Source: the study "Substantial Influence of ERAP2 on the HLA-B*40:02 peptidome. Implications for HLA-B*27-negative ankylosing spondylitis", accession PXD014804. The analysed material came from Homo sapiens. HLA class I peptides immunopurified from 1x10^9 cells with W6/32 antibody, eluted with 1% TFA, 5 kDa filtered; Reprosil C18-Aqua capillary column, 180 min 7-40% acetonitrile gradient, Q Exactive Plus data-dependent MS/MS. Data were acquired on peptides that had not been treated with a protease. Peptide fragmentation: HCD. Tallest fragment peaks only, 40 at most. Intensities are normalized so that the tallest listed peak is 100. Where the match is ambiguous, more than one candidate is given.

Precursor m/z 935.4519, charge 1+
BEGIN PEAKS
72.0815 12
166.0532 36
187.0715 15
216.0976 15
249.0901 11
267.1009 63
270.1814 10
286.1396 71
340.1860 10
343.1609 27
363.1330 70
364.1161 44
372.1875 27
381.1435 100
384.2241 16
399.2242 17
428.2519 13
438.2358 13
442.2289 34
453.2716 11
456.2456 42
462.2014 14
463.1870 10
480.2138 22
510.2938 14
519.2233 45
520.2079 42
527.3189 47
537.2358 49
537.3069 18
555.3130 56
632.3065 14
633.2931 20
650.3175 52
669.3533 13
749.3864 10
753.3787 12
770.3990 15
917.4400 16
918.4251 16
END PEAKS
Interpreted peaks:
m/z 166.0532: y1
m/z 267.1009: y2
m/z 381.1435: y3
m/z 480.2138: y4
m/z 537.2358: y5
m/z 650.3175: y6
m/z 749.3864: y7
m/z 187.0715: b2
m/z 286.1396: b3
m/z 399.2242: b4
m/z 456.2456: b5
m/z 555.3130: b6
m/z 669.3533: b7
m/z 770.3990: b8
m/z 249.0901: y2-H2O
m/z 363.1330: y3-H2O
m/z 462.2014: y4-H2O
m/z 463.1870: y4-NH3
m/z 519.2233: y5-H2O
m/z 520.2079: y5-NH3
m/z 632.3065: y6-H2O
m/z 633.2931: y6-NH3
m/z 438.2358: b5-H2O
m/z 537.3069: b6-H2O
m/z 753.3787: b8-NH3
m/z 428.2519: a5
m/z 527.3189: a6
m/z 917.4400: precursor-H2O
m/z 918.4251: precursor-NH3
m/z 216.0976: int(NT)
m/z 270.1814: int(VIG)
m/z 372.1875: int(GVNT)
m/z 384.2241: int(IGVN)
m/z 72.0815: Imm-V
Top hit: GEVIGVNTM(+15.99)
Estimated confidence: very high, 99%
Also possible: n/a
PTMs: oxidation on M9 | Precursor error: +1.8 ppm | Backbone bonds with an ion: 7 of 8 | Protein: Serine protease HTRA2, mitochondrial (HTRA2, O43464) | Precursor neutral mass: 934.445 Da